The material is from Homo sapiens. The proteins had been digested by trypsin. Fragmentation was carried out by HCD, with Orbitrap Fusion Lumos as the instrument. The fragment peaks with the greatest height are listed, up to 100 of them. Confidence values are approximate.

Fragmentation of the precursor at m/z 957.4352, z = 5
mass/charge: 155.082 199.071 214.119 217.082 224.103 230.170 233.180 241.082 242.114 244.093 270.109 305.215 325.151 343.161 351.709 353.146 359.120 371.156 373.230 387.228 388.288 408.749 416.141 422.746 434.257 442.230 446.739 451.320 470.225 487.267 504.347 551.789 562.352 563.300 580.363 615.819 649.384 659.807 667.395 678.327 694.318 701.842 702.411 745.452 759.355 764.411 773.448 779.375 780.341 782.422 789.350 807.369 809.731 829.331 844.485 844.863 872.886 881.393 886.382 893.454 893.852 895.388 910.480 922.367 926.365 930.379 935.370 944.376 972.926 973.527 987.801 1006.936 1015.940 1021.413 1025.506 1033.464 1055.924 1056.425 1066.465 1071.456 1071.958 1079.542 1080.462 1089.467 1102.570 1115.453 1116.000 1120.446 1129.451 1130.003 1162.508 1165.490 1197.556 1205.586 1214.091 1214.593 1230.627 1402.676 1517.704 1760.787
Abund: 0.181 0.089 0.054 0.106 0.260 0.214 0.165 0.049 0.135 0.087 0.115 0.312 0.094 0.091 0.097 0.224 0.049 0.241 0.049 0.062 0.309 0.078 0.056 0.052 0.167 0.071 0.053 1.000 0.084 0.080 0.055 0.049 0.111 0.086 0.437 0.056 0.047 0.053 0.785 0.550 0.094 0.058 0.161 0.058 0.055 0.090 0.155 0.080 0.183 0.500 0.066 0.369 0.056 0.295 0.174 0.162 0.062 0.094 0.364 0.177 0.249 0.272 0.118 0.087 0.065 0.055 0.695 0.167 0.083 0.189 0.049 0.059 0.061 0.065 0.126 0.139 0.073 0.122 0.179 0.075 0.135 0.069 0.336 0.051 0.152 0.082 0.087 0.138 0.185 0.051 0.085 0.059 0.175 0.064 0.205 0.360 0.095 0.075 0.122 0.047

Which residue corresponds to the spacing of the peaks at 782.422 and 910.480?
The gap is 128.058, which matches glutamine (Q), residue mass 128.059.

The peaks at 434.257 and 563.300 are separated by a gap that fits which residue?
Observed 129.043, residue mass 129.043, matched to glutamate (E).

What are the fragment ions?
internal PG = 155.082, internal SE-H2O = 199.071, internal SE = 217.082, internal PGS-H2O = 224.103, internal PGS = 242.114, internal DQ = 244.093, internal PGD = 270.109, tag ion = 305.215, internal TPGS = 343.161, internal DDQ = 359.120, internal PGSE = 371.156, internal QGDD = 416.141, b1 = 434.257, y5-H2O²⁺ = 446.739, y1 = 451.320, internal PGSEV = 470.225, internal K(tmtpro)A = 504.347, y2-H2O = 562.352, b2 = 563.300, y2 = 580.363, y3-H2O = 649.384, b8²⁺ = 659.807, y3 = 667.395, b3 = 678.327, b9-H3PO4²⁺ = 694.318, internal PGDK(tmtpro) = 702.411, y4-H2O = 764.411, internal PGDK(tmtpro)A = 773.448, a4 = 779.375, b11-H3PO4²⁺ = 780.341, y4 = 782.422, b4 = 807.369, y17³⁺ = 809.731, b11²⁺ = 829.331, internal PGDK(tmtpro)AA = 844.485, b12-H3PO4²⁺ = 844.863, y5-NH3 = 893.454, b12²⁺ = 893.852, b13-H3PO4²⁺ = 895.388, y5 = 910.480, b13-H2O²⁺ = 935.370, b13²⁺ = 944.376, b16-H3PO4²⁺ = 1015.940, b15²⁺ = 1021.413, y6 = 1025.506, b6 = 1033.464, b16-H2O²⁺ = 1055.924, b16-NH3²⁺ = 1056.425, y14²⁺ = 1079.542, b17-H3PO4²⁺ = 1080.462, b17-H2O²⁺ = 1120.446, b17²⁺ = 1129.451, b18-H3PO4²⁺ = 1130.003, b7 = 1162.508, y8 = 1197.556, y17-NH3²⁺ = 1205.586, y17²⁺ = 1214.091, y17²⁺ M+1 = 1214.593

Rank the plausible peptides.
(tmtpro)-EEDEPEERS(ph)GDETPGSEVPGDK(tmtpro)AAEEQGDDQDSEK(tmtpro)
Chance of being right: 99%
Alternatives: none in contention

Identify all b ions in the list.
b1, b2, b3, b4, b6, b7, b8, b11, b12, b13, b15 and b17.

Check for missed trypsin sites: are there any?
The chain stayed uncut after R8 and K22, which makes 2.